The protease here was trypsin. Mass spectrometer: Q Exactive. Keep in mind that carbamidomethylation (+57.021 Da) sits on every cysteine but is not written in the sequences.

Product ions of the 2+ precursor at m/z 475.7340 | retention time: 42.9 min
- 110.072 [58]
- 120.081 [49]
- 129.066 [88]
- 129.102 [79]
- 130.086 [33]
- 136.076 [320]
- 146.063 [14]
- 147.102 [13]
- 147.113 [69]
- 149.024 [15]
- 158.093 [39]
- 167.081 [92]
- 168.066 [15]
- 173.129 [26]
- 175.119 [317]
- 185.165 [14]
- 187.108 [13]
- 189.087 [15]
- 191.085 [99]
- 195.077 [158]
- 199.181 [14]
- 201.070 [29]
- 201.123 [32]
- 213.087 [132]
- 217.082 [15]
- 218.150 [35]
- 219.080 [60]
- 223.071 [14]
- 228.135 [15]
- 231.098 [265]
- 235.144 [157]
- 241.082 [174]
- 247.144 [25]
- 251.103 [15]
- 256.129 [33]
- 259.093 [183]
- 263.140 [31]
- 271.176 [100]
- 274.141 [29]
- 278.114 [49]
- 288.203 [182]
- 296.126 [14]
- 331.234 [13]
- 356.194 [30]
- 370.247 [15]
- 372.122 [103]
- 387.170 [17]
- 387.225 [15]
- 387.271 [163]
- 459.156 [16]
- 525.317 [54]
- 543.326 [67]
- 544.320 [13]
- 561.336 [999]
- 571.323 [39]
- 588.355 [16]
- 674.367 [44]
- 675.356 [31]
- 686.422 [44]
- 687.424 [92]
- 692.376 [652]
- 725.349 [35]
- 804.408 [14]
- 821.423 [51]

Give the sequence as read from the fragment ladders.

Converting the precursor at m/z 475.7340 (2+) to neutral mass gives 949.453 Da.

With water plus a proton (19.018) as the starting point, the y ladder from the C-terminus reads:
y1 175.119: +156.101 = R
y2 288.203: +113.084 = L/I
y3 387.271: +99.068 = V
y5 561.336: +174.065 = a gap consistent with S + S
y6 692.376: +131.040 = M
y7 821.423: +129.047 = E
Step from the last y ion to MH+: 129.04 = E

So far the sequence reads EEM[gap 174.065]VLR, with masses in place of the unread parts. Each L may be isoleucine.

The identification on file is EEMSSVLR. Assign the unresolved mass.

SS weighs 174.064, for the gap of 174.065.
Its calculated mass is 949.454 Da, and the precursor gives 949.453.

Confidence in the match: 99%
Fragment annotation: 175.12 (y1); 288.20 (y2); 387.27 (y3); 561.34 (y5); 692.38 (y6); 821.42 (y7); 259.09 (b2); 158.09 (y1-NH3); 271.18 (y2-NH3); 370.25 (y3-NH3); 543.33 (y5-H2O); 674.37 (y6-H2O); 675.36 (y6-NH3); 241.08 (b2-H2O); 372.12 (b3-H2O); 459.16 (b4-H2O); 231.10 (a2); 187.11 (internal-SV); 191.09 (internal-MS-CO); 201.07 (internal-MS-H2O); 219.08 (internal-MS); 256.13 (internal-SSV-H2O); 274.14 (internal-SSV); 387.23 (internal-SSVL)